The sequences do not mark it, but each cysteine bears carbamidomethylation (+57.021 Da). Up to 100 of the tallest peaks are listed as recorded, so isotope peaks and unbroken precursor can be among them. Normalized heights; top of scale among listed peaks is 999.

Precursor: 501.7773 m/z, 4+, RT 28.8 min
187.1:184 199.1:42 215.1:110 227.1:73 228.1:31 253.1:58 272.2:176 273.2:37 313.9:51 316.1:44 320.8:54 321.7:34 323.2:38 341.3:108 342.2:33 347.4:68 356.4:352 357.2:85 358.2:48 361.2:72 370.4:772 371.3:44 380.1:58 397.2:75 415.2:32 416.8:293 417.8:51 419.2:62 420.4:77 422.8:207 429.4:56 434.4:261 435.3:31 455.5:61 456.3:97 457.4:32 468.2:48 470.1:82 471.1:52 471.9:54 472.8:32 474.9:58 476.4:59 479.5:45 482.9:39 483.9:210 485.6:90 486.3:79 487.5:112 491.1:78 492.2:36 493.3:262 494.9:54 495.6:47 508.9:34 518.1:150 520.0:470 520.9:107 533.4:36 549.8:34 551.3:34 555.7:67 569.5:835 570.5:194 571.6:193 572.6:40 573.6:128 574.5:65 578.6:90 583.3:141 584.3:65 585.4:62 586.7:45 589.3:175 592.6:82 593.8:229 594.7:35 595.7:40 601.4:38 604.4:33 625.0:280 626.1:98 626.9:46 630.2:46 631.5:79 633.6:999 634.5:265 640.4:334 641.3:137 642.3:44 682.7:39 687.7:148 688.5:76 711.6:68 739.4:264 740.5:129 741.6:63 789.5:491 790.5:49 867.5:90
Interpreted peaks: 272.2 (y2); 370.4 (b7^2+); 422.8 (y10^3+); 434.4 (b8^2+); 483.9 (b9^2+); 520.0 (y8^2+); 569.5 (y9^2+); 578.6 (b15^3+); 583.3 (b5); 584.3 (b5 iso1); 633.6 (y10^2+); 640.4 (b6); 641.3 (b6 iso1); 739.4 (b7); 740.5 (b7 iso1); 867.5 (b8)
Top candidate: SRLPEGVQVVCHIKEPR
Match probability: 0.99
Error: +3.3 ppm | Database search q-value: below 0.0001 | Protein match: Precorrin-8X methylmutase (cobH, U1F8L2) | Residues: 85-101 | Taxon: Cutibacterium granulosum | Neutral mass: 2003.080 Da | Stretches of unproven order: S1-E5, V10-E15, P16-R17

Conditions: The sample originates from Cutibacterium granulosum DSM 20700. Protein cleavage by trypsin. Instrument used: Orbitrap Fusion Lumos. Fragmentation used: CID. Expect fragment mass errors of up to 0.5 m/z.